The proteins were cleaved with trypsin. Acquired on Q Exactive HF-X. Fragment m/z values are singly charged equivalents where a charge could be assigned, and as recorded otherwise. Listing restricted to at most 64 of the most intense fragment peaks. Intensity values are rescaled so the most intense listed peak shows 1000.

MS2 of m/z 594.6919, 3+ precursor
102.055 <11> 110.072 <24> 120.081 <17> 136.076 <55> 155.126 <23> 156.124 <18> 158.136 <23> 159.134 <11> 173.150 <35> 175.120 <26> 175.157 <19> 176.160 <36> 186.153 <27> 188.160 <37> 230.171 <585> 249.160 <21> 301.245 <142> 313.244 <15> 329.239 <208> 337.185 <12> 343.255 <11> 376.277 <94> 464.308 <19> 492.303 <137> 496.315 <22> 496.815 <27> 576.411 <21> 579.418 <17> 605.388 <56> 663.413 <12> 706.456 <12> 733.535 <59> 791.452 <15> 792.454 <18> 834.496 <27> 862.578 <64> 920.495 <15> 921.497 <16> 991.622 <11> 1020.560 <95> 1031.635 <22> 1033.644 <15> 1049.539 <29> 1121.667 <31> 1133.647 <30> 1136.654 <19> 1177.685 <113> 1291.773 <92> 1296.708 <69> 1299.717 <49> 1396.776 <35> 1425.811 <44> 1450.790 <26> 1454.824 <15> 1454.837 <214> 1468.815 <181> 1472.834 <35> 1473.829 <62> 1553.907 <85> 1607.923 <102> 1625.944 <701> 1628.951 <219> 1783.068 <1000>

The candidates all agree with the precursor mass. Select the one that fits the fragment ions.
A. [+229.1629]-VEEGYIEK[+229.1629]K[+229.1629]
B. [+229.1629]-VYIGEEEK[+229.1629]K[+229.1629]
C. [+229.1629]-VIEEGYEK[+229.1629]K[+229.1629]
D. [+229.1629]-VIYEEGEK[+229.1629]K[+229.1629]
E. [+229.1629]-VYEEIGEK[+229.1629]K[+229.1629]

Answer: B

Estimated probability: 0.99
Annotated peaks: 230.171 -> whole tag, 329.239 -> b1, 301.245 -> a1, 492.303 -> b2, 1177.685 -> y6, 376.277 -> y1, 862.578 -> y3, 733.535 -> y2, 605.388 -> b3, 136.076 -> Imm-Y, 1049.539 -> b7, 496.815 -> y4^2 isotope, 496.315 -> y4^2, 464.308 -> a2, 921.497 -> b6 isotope, 920.495 -> b6, 791.452 -> b5, 102.055 -> Imm-E, 991.622 -> y4